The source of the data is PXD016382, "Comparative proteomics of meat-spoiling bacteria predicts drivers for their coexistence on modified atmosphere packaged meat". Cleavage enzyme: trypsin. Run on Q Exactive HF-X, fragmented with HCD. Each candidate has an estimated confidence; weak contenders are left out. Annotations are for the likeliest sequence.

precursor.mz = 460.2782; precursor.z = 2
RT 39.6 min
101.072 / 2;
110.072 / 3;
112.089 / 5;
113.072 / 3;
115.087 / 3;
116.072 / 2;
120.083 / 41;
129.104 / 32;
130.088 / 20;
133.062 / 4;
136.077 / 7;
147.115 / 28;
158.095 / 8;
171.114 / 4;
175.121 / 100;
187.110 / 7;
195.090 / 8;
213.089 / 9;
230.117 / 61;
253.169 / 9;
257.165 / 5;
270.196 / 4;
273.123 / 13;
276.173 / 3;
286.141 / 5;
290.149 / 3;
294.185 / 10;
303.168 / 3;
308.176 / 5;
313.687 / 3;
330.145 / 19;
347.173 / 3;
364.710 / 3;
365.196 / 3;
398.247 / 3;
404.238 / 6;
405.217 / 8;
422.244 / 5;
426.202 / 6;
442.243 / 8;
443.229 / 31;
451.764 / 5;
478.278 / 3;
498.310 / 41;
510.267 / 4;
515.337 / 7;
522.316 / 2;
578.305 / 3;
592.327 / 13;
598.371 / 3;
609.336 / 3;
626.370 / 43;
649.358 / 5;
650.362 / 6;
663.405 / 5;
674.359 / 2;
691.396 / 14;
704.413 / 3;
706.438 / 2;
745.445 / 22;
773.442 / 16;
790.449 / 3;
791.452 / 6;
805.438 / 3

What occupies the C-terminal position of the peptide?
Lysine, K.

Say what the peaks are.
y1 at 147.12; y2 at 294.19; y3 at 422.24; y5 at 650.36; b2 at 270.20; b4 at 498.31; b5 at 626.37; b5++ at 313.69; b6 at 773.44; y1-H2O at 129.10; y1-NH3 at 130.09; y2-H2O at 276.17; y3-H2O at 404.24; y3-NH3 at 405.22; b2-NH3 at 253.17; a5 at 598.37; a6 at 745.45; prec-NH3++ at 451.76; Imm-Q at 101.07; Imm-R-NH3 at 112.09; Imm-F at 120.08

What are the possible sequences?
LRLDQFK
Chance of being right: 0.98
Other possibilities: none found

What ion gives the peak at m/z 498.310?
The m/z 498.310 peak is b4, meaning the first 4 residues (LRLD), charge 1+.